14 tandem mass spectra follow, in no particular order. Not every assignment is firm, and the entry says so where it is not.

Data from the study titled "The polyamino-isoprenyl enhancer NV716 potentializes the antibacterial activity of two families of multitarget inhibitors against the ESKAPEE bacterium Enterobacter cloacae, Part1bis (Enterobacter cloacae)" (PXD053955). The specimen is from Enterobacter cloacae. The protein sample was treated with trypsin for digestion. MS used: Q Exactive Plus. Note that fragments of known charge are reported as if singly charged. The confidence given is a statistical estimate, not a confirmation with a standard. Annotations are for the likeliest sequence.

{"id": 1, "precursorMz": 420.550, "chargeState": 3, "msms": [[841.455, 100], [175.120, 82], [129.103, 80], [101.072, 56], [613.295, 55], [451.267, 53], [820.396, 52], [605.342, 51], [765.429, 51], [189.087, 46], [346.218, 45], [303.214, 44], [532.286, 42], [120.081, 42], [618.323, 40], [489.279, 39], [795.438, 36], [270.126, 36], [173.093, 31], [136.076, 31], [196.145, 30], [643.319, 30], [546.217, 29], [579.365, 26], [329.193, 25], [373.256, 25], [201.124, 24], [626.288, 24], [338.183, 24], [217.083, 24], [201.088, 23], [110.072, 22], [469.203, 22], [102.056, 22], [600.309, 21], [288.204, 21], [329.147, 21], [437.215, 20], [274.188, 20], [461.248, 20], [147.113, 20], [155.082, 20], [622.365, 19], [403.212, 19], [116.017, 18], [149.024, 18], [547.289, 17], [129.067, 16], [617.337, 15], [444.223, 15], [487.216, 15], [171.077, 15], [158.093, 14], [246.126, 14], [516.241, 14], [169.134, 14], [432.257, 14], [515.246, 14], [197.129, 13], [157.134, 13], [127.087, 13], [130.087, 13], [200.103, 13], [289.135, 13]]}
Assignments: 101.072 immonium Q, 102.056 immonium E, 158.093 y(1)-NH3, 173.093 a(2), 175.120 y(1), 201.088 b(2), 329.147 b(3), 329.193 y(2)-NH3, 346.218 y(2), 444.223 y(3)-NH3, 461.248 y(3), 469.203 b(5)-H2O, 487.216 b(5), 532.286 y(4), 643.319 y(5)-NH3
Peptide candidates:
* AEQASLQADK[+43.0058]R: 90%
Calculated mass: 1258.6266 Da
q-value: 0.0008

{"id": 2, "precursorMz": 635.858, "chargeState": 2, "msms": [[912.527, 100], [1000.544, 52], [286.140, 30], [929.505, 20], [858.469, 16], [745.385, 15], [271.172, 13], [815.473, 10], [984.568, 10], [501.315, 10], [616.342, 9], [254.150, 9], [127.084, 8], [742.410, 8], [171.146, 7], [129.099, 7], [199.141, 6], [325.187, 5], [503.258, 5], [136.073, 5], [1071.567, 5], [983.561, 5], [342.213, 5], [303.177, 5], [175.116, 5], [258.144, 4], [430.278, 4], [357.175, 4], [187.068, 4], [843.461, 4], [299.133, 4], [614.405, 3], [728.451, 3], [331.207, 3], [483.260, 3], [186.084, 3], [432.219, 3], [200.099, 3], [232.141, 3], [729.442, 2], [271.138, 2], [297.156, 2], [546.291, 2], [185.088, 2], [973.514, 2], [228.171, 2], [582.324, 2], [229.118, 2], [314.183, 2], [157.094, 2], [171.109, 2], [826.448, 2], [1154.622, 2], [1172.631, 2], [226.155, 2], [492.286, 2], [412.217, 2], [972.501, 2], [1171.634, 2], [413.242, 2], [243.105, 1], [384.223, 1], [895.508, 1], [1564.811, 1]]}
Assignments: 254.150 b(2)-NH3, 303.177 y(2), 314.183 internal-K[+43.0058]AA, 325.187 b(3)-NH3, 342.213 b(3), 432.219 y(3), 503.258 y(4), 616.342 y(5), 745.385 y(6), 858.469 y(7), 929.505 y(8), 1000.544 y(9), 1154.622 y(10)-NH3, 1171.634 y(10), 1172.631 y(10) isotope
Peptide candidates:
* VK[+43.0058]AALELAEQR: 90%
Calculated mass: 1269.7041 Da
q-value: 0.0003

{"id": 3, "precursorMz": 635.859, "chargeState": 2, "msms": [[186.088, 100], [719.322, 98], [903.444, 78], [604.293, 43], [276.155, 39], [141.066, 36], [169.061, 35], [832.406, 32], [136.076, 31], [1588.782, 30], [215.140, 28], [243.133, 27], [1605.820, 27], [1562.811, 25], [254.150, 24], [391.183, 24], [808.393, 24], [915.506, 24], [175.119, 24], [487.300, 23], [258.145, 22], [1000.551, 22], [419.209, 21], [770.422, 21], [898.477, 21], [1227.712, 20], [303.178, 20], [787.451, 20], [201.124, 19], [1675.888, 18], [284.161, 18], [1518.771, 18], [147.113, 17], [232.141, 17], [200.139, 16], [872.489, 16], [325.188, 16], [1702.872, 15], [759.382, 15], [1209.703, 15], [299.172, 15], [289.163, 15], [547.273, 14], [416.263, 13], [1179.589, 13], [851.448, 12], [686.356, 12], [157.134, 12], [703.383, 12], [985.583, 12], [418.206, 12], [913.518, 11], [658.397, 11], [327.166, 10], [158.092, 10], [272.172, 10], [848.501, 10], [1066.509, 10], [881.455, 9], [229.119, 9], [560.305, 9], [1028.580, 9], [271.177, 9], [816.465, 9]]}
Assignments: 158.092 y(1)-NH3, 175.119 y(1), 215.140 a(2), 232.141 y(2), 243.133 b(2), 303.178 y(3), 416.263 y(4), 487.300 y(5), 658.397 y(6), 770.422 y(7)-NH3, 787.451 y(7), 898.477 y(8)-NH3, 915.506 y(8), 1028.580 y(9)
Peptide candidates:
* ELLQEK[+43.0058]ALAGR: 90%
Calculated mass: 1269.7041 Da
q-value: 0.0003

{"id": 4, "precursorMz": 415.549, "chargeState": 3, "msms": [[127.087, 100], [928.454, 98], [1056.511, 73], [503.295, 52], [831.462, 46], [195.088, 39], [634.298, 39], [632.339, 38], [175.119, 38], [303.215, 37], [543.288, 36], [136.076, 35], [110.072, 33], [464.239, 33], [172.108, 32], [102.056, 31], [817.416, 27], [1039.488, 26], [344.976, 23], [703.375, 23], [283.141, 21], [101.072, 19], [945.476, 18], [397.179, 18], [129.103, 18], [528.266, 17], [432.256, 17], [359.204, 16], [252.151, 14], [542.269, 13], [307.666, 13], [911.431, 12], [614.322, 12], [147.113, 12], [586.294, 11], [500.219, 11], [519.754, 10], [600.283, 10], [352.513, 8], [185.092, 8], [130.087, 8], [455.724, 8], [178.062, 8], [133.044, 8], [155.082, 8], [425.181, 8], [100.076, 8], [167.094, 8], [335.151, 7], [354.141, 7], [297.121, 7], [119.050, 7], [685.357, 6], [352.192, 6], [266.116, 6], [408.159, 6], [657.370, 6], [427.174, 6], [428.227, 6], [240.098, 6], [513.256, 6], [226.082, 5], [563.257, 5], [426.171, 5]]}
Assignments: 101.072 immonium Q, 102.056 immonium E, 172.108 b(1), 175.119 y(1), 252.151 y(4)++, 283.141 b(2)-NH3, 303.215 y(2), 307.666 y(5)-H2O++, 352.192 y(6)++, 428.227 b(3), 432.256 y(3), 464.239 y(8)-H2O++, 503.295 y(4), 528.266 y(9)-H2O++, 542.269 b(4), 614.322 y(5)-H2O, 632.339 y(5), 685.357 y(6)-H2O, 703.375 y(6), 817.416 y(7), 928.454 y(8)-NH3, 945.476 y(8), 1056.511 y(9)-NH3
Peptide candidates:
* [+43.0058]-KQQNAEAEKR: 70%
* K[+43.0058]QQNAEAEKR: 20%

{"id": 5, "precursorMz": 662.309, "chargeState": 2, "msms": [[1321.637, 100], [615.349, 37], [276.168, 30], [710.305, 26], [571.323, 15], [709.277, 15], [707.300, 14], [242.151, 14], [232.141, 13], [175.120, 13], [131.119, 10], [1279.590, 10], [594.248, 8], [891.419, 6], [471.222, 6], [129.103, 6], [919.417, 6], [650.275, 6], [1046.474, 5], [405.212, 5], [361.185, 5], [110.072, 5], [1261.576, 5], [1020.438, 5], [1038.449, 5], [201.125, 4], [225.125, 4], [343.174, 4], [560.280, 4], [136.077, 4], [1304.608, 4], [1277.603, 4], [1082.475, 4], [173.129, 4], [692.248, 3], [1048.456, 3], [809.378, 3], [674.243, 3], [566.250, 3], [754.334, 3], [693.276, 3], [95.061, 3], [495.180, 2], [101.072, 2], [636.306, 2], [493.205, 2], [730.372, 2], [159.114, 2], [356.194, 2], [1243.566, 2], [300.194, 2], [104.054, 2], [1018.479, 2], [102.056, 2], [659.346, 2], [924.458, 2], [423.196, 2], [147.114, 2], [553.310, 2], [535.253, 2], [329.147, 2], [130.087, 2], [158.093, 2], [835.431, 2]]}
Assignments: 101.072 immonium Q, 102.056 immonium E, 158.093 y(1)-NH3, 175.120 y(1), 225.125 b(2)-NH3, 242.151 b(2), 276.168 y(2), 356.194 b(3), 405.212 y(3), 495.180 b(4), 566.250 a(5), 594.248 b(5), 615.349 y(5), 692.248 b(6)-NH3, 709.277 b(6), 730.372 y(6), 891.419 a(8), 919.417 b(8), 1048.456 b(9), 1082.475 y(9)
Peptide candidates:
* LQNDVDPIETR plus an aluminium ion in place of three protons (+23.958 Da), site not determined: 90%

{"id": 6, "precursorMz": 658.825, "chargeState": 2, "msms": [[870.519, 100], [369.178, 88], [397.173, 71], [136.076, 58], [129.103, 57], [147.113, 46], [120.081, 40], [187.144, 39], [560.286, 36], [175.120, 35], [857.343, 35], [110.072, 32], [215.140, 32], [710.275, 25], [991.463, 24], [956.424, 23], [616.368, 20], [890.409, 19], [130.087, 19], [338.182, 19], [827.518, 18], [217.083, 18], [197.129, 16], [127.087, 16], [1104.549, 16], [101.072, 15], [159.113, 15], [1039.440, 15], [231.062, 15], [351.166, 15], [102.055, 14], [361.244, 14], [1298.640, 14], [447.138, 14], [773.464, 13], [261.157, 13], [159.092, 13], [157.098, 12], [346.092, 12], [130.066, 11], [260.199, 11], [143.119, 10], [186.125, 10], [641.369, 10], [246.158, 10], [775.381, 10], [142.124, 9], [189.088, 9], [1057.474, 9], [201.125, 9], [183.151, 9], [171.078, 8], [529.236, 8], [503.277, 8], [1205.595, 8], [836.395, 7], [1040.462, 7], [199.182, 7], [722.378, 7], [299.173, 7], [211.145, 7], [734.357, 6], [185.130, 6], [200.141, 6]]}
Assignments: 175.120 y(1), 231.062 b(2), 246.158 y(2), 346.092 b(3), 447.138 b(4), 773.464 y(7), 870.519 y(8)
Peptide candidates:
* DDDTPLGSVK[+43.0058]AR: 90%
Calculated mass: 1315.6368 Da
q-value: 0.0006

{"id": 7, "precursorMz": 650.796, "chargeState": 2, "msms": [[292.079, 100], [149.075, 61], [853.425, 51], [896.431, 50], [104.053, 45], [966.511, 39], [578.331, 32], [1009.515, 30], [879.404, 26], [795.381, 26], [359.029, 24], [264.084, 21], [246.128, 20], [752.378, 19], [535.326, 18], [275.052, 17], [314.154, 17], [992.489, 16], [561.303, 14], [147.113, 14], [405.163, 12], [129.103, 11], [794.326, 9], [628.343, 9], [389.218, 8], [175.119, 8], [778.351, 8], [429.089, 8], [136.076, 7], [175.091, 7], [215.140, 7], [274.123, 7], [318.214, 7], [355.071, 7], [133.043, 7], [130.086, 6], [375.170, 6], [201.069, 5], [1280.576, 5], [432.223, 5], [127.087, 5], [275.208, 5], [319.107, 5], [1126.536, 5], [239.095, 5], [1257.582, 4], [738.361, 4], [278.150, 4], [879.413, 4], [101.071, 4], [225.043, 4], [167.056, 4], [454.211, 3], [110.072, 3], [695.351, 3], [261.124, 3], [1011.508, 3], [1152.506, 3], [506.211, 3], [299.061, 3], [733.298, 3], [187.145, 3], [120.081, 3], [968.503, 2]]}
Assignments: 104.053 immonium M, 129.103 y(1)-H2O, 130.086 y(1)-NH3, 133.043 immonium C(cam), 136.076 immonium Y, 147.113 y(1), 187.145 internal-IT-CO, 215.140 internal-IT, 246.128 internal-C[+57.0215]I-CO, 261.124 internal-PY, 264.084 a(2), 274.123 internal-C[+57.0215]I, 292.079 b(2), 318.214 y(2), 319.107 internal-TGC[+57.0215], 375.170 internal-C[+57.0215]IT, 405.163 b(3), 432.223 internal-PYK[+43.0058], 506.211 b(4), 561.303 y(4)-NH3, 578.331 y(4), 738.361 y(5), 778.351 y(6)-NH3, 795.381 y(6), 879.404 y(7)-NH3, 896.431 y(7), 992.489 y(8)-NH3, 1009.515 y(8)
Peptide candidates:
* MC[+57.0215]ITGC[+57.0215]PYK[+43.0058]K: 90%
Calculated mass: 1299.5774 Da
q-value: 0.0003

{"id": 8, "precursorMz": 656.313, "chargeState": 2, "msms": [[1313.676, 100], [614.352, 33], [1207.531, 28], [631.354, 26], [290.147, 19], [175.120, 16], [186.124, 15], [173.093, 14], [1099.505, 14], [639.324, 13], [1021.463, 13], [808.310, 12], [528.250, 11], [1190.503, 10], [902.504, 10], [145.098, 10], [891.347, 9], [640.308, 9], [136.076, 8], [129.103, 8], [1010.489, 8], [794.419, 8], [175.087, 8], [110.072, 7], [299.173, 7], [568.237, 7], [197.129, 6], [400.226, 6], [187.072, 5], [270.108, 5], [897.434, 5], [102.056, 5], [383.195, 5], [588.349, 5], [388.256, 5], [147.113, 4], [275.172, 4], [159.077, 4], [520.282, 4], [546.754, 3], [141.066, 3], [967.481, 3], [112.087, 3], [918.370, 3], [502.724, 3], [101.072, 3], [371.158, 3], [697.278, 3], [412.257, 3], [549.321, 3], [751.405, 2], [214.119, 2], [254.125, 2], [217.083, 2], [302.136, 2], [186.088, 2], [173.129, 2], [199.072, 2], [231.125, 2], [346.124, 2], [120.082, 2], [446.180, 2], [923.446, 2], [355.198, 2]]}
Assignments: 102.056 immonium E, 112.087 immonium R-NH3, 136.076 immonium Y, 145.098 a(2), 173.093 b(2), 175.120 y(1), 302.136 b(3), 371.158 b(4)-H2O, 631.354 y(5), 794.419 y(6), 1010.489 y(8)
Peptide candidates:
* TAESEYPTK[+43.0058]SR: 85%
Calculated mass: 1310.6103 Da
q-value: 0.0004

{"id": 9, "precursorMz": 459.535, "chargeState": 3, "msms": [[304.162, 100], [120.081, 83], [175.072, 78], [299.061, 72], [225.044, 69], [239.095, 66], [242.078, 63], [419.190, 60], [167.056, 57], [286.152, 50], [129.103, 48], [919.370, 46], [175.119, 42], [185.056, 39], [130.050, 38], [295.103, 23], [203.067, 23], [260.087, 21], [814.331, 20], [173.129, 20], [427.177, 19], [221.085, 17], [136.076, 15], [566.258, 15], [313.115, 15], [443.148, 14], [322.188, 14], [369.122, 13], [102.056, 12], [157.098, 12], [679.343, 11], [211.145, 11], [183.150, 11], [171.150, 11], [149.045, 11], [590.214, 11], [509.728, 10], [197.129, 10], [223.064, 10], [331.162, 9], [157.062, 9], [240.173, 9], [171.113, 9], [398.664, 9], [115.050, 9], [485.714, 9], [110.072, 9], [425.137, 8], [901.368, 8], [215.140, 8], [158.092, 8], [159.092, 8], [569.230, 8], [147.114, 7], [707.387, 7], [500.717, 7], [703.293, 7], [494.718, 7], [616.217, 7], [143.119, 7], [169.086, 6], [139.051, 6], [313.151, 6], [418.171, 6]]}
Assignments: 102.056 immonium E, 120.081 immonium F, 129.103 internal-GV-CO, 157.098 internal-GV, 158.092 y(1)-NH3, 175.072 a(2), 175.119 y(1), 185.056 b(2)-H2O, 203.067 b(2), 242.078 b(3)-H2O, 260.087 b(3), 286.152 y(2)-H2O, 304.162 y(2), 419.190 y(3), 500.717 y(8)-H2O++, 509.728 y(8)++, 566.258 y(4), 679.343 y(5), 814.331 y(6)-H2O, 901.368 y(7)-H2O, 919.370 y(7)
Peptide candidates:
* DSGVVSELFDER with an aluminium ion in place of three protons (+23.958 Da) (unlocalised): 90%

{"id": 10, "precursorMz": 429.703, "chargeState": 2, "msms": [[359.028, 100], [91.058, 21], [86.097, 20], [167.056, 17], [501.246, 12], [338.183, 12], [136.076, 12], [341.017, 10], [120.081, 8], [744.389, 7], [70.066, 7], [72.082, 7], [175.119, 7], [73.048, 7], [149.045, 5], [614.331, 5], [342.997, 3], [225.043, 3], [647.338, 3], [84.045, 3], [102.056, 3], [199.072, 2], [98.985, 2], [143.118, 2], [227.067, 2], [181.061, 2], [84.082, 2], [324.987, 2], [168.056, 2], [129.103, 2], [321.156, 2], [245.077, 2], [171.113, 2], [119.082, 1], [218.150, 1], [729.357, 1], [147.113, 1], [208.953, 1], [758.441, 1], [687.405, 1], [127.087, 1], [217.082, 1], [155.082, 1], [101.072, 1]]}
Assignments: none made
Peptide candidates: unassigned

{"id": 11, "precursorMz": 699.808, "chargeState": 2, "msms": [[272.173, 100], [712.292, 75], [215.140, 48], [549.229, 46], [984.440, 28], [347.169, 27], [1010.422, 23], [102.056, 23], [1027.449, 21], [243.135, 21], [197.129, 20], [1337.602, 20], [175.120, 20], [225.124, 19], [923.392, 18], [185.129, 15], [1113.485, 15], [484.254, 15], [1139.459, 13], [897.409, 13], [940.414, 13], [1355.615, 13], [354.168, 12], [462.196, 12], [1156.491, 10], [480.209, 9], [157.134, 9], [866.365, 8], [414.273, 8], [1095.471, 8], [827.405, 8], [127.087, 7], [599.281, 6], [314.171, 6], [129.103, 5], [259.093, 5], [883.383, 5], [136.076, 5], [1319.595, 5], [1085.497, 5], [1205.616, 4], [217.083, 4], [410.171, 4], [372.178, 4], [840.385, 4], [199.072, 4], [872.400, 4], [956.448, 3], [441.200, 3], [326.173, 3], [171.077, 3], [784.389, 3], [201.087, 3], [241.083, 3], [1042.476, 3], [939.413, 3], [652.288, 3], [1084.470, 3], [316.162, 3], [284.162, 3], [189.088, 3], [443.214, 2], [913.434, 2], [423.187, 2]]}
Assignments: 102.056 a(1), 136.076 immonium Y, 175.120 y(1), 189.088 internal-ES-CO, 199.072 internal-ES-H2O, 215.140 a(2), 217.083 internal-ES, 225.124 b(2)-H2O, 243.135 b(2), 316.162 internal-SGK[+43.0058], 347.169 y(3), 354.168 b(3)-H2O, 372.178 b(3), 441.200 b(4)-H2O, 462.196 y(4), 549.229 y(5), 712.292 y(6), 866.365 y(7)-NH3, 923.392 y(8)-NH3, 940.414 y(8), 1010.422 y(9)-NH3, 1027.449 y(9), 1139.459 y(10)-NH3, 1156.491 y(10)
Peptide candidates:
* ELESGK[+43.0058]YSDGDR: 90%
Calculated mass: 1397.6059 Da
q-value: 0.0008

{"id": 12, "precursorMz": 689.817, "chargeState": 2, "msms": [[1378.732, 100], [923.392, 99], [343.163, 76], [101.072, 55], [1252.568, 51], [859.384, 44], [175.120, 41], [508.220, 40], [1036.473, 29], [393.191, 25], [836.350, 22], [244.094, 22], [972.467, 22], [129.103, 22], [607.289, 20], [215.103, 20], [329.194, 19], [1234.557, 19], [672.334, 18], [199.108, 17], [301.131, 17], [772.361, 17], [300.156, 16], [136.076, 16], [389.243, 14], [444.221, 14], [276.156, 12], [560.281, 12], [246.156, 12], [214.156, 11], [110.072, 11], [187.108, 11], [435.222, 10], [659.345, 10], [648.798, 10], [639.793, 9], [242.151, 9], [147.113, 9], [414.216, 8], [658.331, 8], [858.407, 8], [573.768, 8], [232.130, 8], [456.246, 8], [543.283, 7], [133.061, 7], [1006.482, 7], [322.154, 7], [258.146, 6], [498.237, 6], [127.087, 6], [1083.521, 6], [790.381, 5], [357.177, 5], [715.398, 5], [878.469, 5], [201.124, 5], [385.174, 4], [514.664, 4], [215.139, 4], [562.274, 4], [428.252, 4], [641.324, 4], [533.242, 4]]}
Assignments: 101.072 immonium Q, 175.120 y(1), 187.108 a(2), 215.103 b(2), 322.154 y(2), 329.194 y(3)-CH4SO, 343.163 b(3), 357.177 internal-DQL, 393.191 y(3), 428.252 a(4), 444.221 y(4)-CH4SO, 456.246 b(4), 508.220 y(4), 543.283 b(5), 573.768 y(10)-H2O++, 607.289 y(5), 772.361 y(7)-CH4SO, 923.392 y(8), 1036.473 y(9)
Peptide candidates:
* VDQLSNDVN[+0.9840]AM[+15.9949]R: 99%
Calculated mass: 1377.6194 Da
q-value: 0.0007

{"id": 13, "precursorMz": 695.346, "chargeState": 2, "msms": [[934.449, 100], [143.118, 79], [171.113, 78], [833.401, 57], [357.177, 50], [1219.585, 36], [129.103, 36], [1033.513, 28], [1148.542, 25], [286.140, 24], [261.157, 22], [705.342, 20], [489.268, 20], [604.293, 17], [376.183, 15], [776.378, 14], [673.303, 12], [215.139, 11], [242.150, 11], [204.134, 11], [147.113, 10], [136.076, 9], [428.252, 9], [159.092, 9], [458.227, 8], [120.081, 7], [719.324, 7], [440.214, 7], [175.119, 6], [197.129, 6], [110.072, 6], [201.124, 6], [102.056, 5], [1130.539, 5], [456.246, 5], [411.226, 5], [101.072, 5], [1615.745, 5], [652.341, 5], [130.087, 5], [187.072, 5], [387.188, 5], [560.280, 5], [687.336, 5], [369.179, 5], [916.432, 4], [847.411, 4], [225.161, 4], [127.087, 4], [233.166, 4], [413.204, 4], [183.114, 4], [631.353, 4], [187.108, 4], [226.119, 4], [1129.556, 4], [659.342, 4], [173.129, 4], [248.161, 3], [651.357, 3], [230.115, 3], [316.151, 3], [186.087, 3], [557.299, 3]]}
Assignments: 129.103 y(1)-H2O, 130.087 y(1)-NH3, 143.118 a(2), 147.113 y(1), 171.113 b(2), 173.129 internal-VT-CO, 183.114 internal-VT-H2O, 187.072 internal-AD, 201.124 internal-VT, 230.115 internal-TGA, 242.150 b(3), 261.157 y(2), 286.140 internal-VAD, 316.151 internal-DVT, 357.177 b(4), 376.183 y(3), 387.188 internal-ADVT, 428.252 a(5), 456.246 b(5), 489.268 y(4), 557.299 b(6), 604.293 y(5), 687.336 y(6)-H2O, 705.342 y(6), 776.378 y(7), 833.401 y(8), 916.432 y(9)-H2O, 934.449 y(9), 1033.513 y(10), 1130.539 y(11)-H2O, 1148.542 y(11), 1219.585 y(12)
Peptide candidates:
* AVADVTGATDLN[+0.9840]NK: 95%
Calculated mass: 1388.6783 Da
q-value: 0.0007

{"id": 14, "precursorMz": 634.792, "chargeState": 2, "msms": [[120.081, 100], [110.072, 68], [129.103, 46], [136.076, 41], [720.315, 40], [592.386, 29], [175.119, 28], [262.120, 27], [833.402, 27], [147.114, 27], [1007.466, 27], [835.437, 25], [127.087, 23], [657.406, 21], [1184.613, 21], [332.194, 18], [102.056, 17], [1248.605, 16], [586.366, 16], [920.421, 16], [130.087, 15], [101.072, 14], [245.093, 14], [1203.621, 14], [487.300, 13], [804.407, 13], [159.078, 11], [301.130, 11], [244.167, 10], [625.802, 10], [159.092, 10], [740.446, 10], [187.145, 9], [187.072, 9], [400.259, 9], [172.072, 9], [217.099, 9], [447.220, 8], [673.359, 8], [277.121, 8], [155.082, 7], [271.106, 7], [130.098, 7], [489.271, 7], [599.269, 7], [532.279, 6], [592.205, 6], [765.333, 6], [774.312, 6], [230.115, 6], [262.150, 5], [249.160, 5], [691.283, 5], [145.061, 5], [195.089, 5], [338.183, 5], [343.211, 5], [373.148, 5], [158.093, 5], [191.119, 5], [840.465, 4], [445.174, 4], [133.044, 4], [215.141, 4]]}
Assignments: 101.072 immonium Q, 120.081 immonium F, 129.103 y(1)-H2O, 130.087 y(1)-NH3, 147.114 y(1), 245.093 b(2)-NH3, 262.120 b(2), 332.194 y(3), 447.220 y(4), 720.315 y(6), 833.402 y(7), 1007.466 y(9)
Peptide candidates:
* FNSSLSE[+57.0215]DGQK: 70%